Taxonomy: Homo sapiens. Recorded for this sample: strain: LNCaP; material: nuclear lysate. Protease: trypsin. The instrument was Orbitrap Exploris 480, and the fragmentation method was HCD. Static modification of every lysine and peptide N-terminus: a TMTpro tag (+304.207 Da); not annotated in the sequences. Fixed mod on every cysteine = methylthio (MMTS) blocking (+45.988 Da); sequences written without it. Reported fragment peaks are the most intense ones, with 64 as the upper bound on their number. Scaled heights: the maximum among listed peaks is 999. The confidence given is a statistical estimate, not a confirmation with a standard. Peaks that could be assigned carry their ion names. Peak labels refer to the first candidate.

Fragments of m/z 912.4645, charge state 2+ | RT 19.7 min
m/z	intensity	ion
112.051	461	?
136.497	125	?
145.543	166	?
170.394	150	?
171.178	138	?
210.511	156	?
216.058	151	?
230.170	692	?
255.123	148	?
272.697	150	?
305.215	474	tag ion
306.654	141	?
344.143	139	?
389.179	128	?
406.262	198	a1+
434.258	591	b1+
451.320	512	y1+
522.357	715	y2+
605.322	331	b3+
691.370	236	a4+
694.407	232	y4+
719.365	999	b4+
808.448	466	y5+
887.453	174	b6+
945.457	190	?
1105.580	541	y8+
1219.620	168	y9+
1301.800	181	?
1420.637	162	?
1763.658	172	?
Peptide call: EGNNPAENGDAK, near certain
Theoretical neutral mass: 1822.9307 Da
Share of listed intensity explained: 62%
Cleavages seen: 8 of 11
Source protein: Non-histone chromosomal protein HMG-17 (HMGN2, P05204)
Residues: 65-76
Species: Homo sapiens
Neutral mass: 1822.914 Da